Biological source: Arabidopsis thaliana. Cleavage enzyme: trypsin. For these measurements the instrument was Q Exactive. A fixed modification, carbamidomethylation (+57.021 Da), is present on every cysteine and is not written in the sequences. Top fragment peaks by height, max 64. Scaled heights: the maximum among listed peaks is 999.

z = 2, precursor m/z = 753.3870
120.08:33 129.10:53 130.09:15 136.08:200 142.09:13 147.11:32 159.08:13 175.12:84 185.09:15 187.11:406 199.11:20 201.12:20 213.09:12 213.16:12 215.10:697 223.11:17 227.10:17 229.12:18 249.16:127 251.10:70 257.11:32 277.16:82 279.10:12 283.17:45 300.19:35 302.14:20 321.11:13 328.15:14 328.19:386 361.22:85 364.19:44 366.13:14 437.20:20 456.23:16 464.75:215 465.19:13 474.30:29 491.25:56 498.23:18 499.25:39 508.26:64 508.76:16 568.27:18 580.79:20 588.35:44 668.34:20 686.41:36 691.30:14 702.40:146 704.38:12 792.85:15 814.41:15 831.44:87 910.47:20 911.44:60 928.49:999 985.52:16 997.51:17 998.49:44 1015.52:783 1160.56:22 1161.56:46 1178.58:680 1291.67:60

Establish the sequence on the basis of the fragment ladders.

The precursor sits at m/z 753.3870 with charge 2+, so the neutral mass is 1504.759 Da.

y fragments, read from the C-terminus, starting with one water and one proton (19.018):
y1 175.12: +156.10 = R
y3 361.22: +186.10 = a gap that could be S + V
y4 474.30: +113.08 = L/I
y5 588.35: +114.05 = N
y6 702.40: +114.05 = N
y7 831.44: +129.04 = E
y8 928.49: +97.05 = P
y9 1015.52: +87.03 = S
y10 1178.58: +163.06 = Y
y11 1291.67: +113.09 = L/I
Subtracting the last y ion from MH+: 214.10 = a gap that could be D + V

The b ions, taken from the N-terminus, build up from a proton (1.007):
b2 215.10: +214.09 = a gap that could be D + V
b3 328.19: +113.09 = L/I
b4 491.25: +163.06 = Y

Result: {214.09}LYSPENNL{186.10}R, incomplete where a mass is shown. L is written for L/I.

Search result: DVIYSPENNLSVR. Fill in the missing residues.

214.09: DV, 214.095 by calculation
186.10: SV, 186.100 by calculation
The whole peptide comes to 1504.752 Da, against 1504.759 measured.

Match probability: 0.99
Annotated peaks: [(175.12, "y(1)+"), (361.22, "y(3)+"), (474.30, "y(4)+"), (588.35, "y(5)+"), (702.40, "y(6)+"), (831.44, "y(7)+"), (928.49, "y(8)+"), (464.75, "y(8)++"), (1015.52, "y(9)+"), (508.26, "y(9)++"), (1178.58, "y(10)+"), (1291.67, "y(11)+"), (215.10, "b(2)+"), (328.19, "b(3)+"), (491.25, "b(4)+"), (814.41, "y(7)-NH3+"), (910.47, "y(8)-H2O+"), (456.23, "y(8)-NH3++"), (997.51, "y(9)-H2O+"), (998.49, "y(9)-NH3+"), (499.25, "y(9)-H2O++"), (1161.56, "y(10)-NH3+"), (580.79, "y(10)-H2O++"), (187.11, "a(2)+"), (300.19, "a(3)+"), (185.09, "SP internal"), (199.11, "PE-CO internal"), (201.12, "LS internal"), (213.16, "VI internal"), (223.11, "YS-CO internal"), (227.10, "PE internal"), (249.16, "IY-CO internal"), (251.10, "YS internal"), (277.16, "IY internal"), (364.19, "IYS internal"), (568.27, "PENNL internal"), (136.08, "immonium Y")]